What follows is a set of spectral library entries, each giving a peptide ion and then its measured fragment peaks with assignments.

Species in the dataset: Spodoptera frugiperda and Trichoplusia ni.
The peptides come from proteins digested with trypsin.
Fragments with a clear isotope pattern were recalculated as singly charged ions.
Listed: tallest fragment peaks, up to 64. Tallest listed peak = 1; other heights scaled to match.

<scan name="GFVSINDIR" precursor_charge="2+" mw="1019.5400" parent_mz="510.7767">
<mz>120.081 129.102 130.086 136.075 147.113 147.412 154.993 159.113 171.149 173.128 175.119 177.102 178.238 182.982 183.150 187.107 197.128 201.123 202.240 205.098 215.139 223.108 233.095 251.123 288.204 304.167 330.141 354.164 371.230 373.188 412.181 440.214 503.198 517.276 630.355 631.376 700.774 717.389 754.364 771.421 811.427 816.456 1389.718</mz>
<intensity>0.211 0.126 0.039 0.040 0.075 0.139 0.021 0.035 0.042 0.179 0.033 0.373 0.037 0.021 0.023 0.024 0.033 0.088 0.021 0.257 0.027 0.035 0.031 0.034 0.264 0.031 0.024 0.029 0.034 0.032 0.032 0.027 0.032 0.139 0.109 0.025 0.025 1.000 0.026 0.028 0.034 0.383 0.056</intensity>
<annotation>"immonium F" "" "" "" "" "" "" "internal VS-CO" "" "internal SI-CO" "y(1)" "a(2)" "" "" "" "internal VS" "" "internal SI" "" "b(2)" "" "" "" "" "y(2)" "b(3)" "" "" "" "b(4)-H2O" "" "" "" "y(4)" "y(5)" "" "" "y(6)" "" "" "" "y(7)" ""</annotation>
</scan>
ID confidence: secure, 99%

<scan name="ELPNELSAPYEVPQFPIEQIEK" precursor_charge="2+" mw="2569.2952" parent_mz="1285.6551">
<mz>178.212 212.103 226.119 243.134 244.092 261.123 313.151 324.119 340.186 341.146 357.176 358.171 373.187 389.240 390.167 409.209 426.233 436.220 437.205 454.230 468.246 481.204 489.235 517.300 523.248 541.262 565.258 581.332 583.263 584.303 594.289 595.280 612.301 615.316 646.341 696.360 710.374 712.366 723.332 724.323 741.341 765.378 826.428 836.419 840.430 854.421 856.478 861.417 953.512 1003.545 1082.543 1100.536 1193.625 1211.635 1228.659 1327.724 1329.696 1456.781 1619.826 1699.863 1716.885 1787.933 1788.920 1874.945</mz>
<intensity>0.019 0.121 0.026 0.018 0.019 0.017 0.036 0.023 0.019 0.422 0.020 0.031 0.052 0.020 0.054 0.022 0.023 0.027 0.029 0.272 0.046 0.055 0.056 0.041 0.057 0.049 0.105 0.045 0.042 0.017 0.054 0.025 0.047 0.023 0.075 0.027 0.038 0.069 0.036 0.024 0.040 0.021 0.024 0.022 0.073 0.056 0.454 0.059 0.060 0.157 0.058 0.041 0.018 0.030 1.000 0.139 0.019 0.059 0.020 0.051 0.658 0.040 0.053 0.136</intensity>
<annotation>"" "internal PN" "internal PQ" "b(2)" "internal NE" "internal PY" "" "" "b(3)" "internal PNE" "internal NEL" "" "internal PQF" "y(3)" "internal PYE" "" "a(4)" "b(4)-H2O" "b(4)-NH3" "b(4)" "internal PIEQ" "" "internal PYEV" "y(4)" "" "internal PNELS" "b(5)-H2O" "internal PIEQI" "" "" "" "" "internal PNELSA" "" "y(5)" "b(6)" "internal PIEQIE" "internal PQFPIE" "" "" "" "b(7)-H2O" "a(8)" "b(8)-H2O" "" "b(8)" "y(7)" "" "" "y(8)" "" "" "" "y(10)-NH3" "y(10)" "y(11)" "" "y(12)" "y(13)" "y(14)-NH3" "y(14)" "y(15)" "" "y(16)"</annotation>
</scan>
ID confidence: secure, 99%